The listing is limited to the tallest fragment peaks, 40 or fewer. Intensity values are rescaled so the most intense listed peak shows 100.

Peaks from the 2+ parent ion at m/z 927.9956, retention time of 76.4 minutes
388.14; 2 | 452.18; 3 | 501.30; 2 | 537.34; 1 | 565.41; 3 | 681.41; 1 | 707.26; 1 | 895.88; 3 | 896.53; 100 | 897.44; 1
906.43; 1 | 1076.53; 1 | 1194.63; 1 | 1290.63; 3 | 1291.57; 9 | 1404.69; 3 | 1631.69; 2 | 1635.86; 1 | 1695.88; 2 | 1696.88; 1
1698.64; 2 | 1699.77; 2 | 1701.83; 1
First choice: [TMTpro]-M[Oxidation]LPWVQVQGGTYR - good
PTMs: a TMTpro tag on the N-terminus and oxidation on M1
Elemental formula: C78[13C]7H132N20[15N]2O22S
Calculated mass: 1853.9783 Da
Precursor mass error: -0.9 ppm
Intensity explained: 7%
Cleavages seen: 2 of 12
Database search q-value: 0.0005
Source protein: cAMP-binding proteins-catabolite gene activator and regulatory subunit of cAMP-dependent protein kinase (KY5_5379, A0A291QFU9)
Residues: 47-59
Taxon: Streptomyces formicae
Marked peaks: {"y11": 1290.63, "b1": 452.18, "b2": 565.41, "a2": 537.34}

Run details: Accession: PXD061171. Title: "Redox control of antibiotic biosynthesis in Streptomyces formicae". The biological source of the sample is Streptomyces formicae. Recorded for this sample: material: whole-cell biomass; medium: SFM agar; time: 5 days growth. The proteins had been digested by trypsin. Instrument: Orbitrap Eclipse; fragmentation: CID. Fragment m/z values are accurate only to about 0.5.